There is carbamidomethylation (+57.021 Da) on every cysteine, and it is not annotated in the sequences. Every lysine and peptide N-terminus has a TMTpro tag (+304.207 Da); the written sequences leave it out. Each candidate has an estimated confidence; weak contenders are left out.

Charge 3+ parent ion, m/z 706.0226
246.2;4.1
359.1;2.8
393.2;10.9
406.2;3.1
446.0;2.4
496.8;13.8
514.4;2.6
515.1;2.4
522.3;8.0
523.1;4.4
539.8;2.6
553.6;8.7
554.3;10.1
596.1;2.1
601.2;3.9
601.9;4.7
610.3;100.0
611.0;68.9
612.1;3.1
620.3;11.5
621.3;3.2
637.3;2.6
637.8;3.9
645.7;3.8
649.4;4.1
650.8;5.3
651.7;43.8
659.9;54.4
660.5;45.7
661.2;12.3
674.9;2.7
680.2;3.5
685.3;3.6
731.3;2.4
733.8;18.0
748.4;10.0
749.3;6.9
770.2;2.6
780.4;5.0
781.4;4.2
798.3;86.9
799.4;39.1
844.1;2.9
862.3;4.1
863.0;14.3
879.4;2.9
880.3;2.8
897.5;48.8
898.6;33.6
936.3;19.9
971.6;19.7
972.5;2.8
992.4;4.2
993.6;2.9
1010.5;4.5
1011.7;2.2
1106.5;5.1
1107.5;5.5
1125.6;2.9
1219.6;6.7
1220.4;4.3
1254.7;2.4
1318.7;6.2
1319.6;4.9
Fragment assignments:
- 246.2: y2 +AR
- 393.2: y3 +F
- 522.3: y4 +E
- 897.5: y7 +VFE
- 1010.5: y8 +L
- 620.3: b3 +ESV
- 748.4: b4 +Q
- 1106.5: b7 +DEN
- 1219.6: b8 +L
- 610.3: b8^2+
- 1318.7: b9 +V
- 659.9: b9^2+
- 733.8: b10^2+ +F
- 936.3: b13^2+ +EEF
- 971.6: b14^2+ +A
- 780.4: y6-H2O
- 879.4: y7-H2O
- 650.8: b9-H2O^2+
- 406.2: a1
- 496.8: y8-H2O^2+ or b6^2+
- 553.6: b7^2+ or y9-H2O^2+
- 798.3: y6 or y13^2+
- 621.3: b3 iso1
- 898.6: y7 iso1
- 1011.7: y8 iso1
- 1220.4: b8 iso1
- 1319.6: b9 iso1
Rank 1: ESVQDENLVFEEFAR
P(correct): 99%
Calculated mass: 2115.0445 Da | Share of listed intensity explained: 60% | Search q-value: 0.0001 | Precursor neutral mass: 2115.046 Da

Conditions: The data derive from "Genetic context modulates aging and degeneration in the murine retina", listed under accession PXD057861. The analysed material came from Mus musculus. enzyme=trypsin. Fragmentation was carried out by CID, with Orbitrap Eclipse as the instrument. The fragment scans are low resolution (about ±0.5 m/z).